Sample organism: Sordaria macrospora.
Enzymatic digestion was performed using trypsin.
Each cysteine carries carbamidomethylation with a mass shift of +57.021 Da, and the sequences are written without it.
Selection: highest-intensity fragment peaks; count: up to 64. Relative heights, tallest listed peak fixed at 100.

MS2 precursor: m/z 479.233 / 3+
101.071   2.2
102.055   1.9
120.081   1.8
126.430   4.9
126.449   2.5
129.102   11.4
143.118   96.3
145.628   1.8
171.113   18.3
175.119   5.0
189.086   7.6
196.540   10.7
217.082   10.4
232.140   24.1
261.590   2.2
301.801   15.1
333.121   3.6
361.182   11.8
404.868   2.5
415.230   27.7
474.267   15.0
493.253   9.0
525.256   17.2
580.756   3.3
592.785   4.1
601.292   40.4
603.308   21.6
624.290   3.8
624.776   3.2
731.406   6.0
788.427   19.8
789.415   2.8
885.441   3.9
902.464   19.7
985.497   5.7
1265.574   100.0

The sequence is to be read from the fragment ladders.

Given a precursor m/z of 479.233 and a charge of 3+, the neutral mass equals 1434.677 Da.

y series (read from the C-terminus; start 19.018, water plus a proton):
y1 175.119: +156.101 = R
y2 232.140: +57.021 = G
y3 361.182: +129.042 = E
y4 474.267: +113.085 = L/I
y5 603.308: +129.041 = E
y6 731.406: +128.098 = K
y7 788.427: +57.021 = G
y8 902.464: +114.037 = N
y 1265.574: +363.110 = a stretch that the mass alone does not identify
Gap between the last y ion and the whole peptide (MH+): 170.11 = a gap, perhaps A + V, or G + L/I

Reading, N- to C-terminus: (170.11 Da)(363.110 Da)NGKELEGR (unresolved stretches are given as masses). Read L as L or I.

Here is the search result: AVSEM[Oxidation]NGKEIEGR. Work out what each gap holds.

Gap 170.11 -> AV (170.106)
Gap 363.110 -> SEM[Oxidation] (363.110)
Total: 1434.677 Da calculated, 1434.677 Da from the precursor.

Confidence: 0.99
Ion assignments: 175.12 [y1], 232.14 [y2], 361.18 [y3], 474.27 [y4], 603.31 [y5], 731.41 [y6], 788.43 [y7], 902.46 [y8], 525.26 [y9++], 1265.57 [y11], 171.11 [b2], 885.44 [y8-NH3], 493.25 [y9-CH4SO++], 624.29 [y11-H2O++], 624.78 [y11-NH3++], 143.12 [a2], 189.09 [int. SE-CO], 217.08 [int. SE], 102.06 [immonium E]